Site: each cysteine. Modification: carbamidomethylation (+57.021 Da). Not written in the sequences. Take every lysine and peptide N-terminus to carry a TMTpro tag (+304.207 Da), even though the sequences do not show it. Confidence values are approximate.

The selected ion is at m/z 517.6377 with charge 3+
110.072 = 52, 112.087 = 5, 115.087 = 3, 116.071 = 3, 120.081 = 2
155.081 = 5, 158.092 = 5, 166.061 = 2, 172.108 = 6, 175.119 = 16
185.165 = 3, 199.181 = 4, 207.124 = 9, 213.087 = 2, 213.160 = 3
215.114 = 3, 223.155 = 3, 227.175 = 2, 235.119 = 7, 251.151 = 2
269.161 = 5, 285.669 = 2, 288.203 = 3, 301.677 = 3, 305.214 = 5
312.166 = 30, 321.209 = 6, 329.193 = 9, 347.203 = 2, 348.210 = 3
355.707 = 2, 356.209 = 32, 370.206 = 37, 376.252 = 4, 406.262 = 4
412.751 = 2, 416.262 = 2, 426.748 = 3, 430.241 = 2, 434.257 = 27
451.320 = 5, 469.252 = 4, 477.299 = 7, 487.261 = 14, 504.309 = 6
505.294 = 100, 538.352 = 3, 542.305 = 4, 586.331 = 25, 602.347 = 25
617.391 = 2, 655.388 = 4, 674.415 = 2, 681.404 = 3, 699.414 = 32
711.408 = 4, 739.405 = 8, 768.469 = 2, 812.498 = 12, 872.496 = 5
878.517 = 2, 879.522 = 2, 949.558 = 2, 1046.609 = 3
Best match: EAPHIIVGTPGR, 99%
Precursor error: +0.7 ppm
From protein: Eukaryotic initiation factor 4A-I (EIF4A1, P60842)
Location: 150-161
Cleavage: one end was not made by the enzyme
Order not shown by the fragments: P10-G11
Annotated peaks:
H immonium: 110.072
R-NH3 immonium: 112.087
internal PG: 155.081
y1-NH3: 158.092
y1: 175.119
internal IV-CO: 185.165
internal II-CO: 199.181
internal PH-CO: 207.124
internal IV: 213.160
y2-NH3: 215.114
internal HI-CO: 223.155
internal II: 227.175
internal PH: 235.119
internal HI: 251.151
tag ion: 305.214
y3-NH3: 312.166
y3: 329.193
b4 2+: 370.206
a1: 406.262
b5 2+: 426.748
y4: 430.241
b1: 434.257
y5-H2O: 469.252
a2: 477.299
y5: 487.261
b2: 505.294
y6: 586.331
b3: 602.347
y7-H2O: 681.404
y7: 699.414
a4: 711.408
b4: 739.405
y8: 812.498
y9: 949.558
y10: 1046.609

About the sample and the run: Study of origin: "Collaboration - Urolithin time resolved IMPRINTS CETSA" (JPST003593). Sample species: Homo sapiens. Sample conditions: strain: HEK293; material: cells; fraction: 8. The enzyme used for digestion was trypsin. Precursors were fragmented using HCD; instrument: Q Exactive.